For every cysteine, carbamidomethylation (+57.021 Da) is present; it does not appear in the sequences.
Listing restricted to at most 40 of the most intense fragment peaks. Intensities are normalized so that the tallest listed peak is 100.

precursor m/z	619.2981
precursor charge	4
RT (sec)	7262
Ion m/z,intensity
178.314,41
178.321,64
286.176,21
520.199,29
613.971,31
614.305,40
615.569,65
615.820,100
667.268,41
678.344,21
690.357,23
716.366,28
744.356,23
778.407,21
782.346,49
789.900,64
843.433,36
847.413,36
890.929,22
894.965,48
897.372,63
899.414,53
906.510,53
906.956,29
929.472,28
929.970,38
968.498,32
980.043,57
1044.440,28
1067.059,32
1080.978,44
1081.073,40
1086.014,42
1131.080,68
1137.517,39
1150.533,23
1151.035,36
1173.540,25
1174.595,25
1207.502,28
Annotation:
- z6, 678.344
- z12++, 716.366
- z13++ +F, 789.900
- z14++ +D, 847.413
- z15++ +S, 890.929
- z18++ +WFG, 1086.014
- z19++ +E, 1150.533
- c7, 782.346
- c8 +D, 897.372
- c9 +F, 1044.440
- c10 +Y, 1207.502
- c15++, 899.414
- c18++ +MMT, 1080.978
- c19++ +I, 1137.517
- int(TIA), 286.176
- z19++ 13C, 1151.035
Suggested sequence: TGEWFGSDFYDLKPHMMTIAK
Reliability: fairly confident
Could also be: none
Mods: none | Mass error: +7.5 ppm | Share of listed intensity explained: 38% | Precursor neutral mass: 2473.163 Da | Order taken from the database: T1-G2, W4-G6, D11-H15, M16-T18, A20-K21

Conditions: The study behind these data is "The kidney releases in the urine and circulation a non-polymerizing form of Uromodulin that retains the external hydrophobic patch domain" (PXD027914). Recorded for this sample: organism: Homo sapiens; method: Orbitrap Fusion Lumos, trypsin digest, EThcD. Proteins were proteolysed with trypsin. Fragmentation used: EThcD.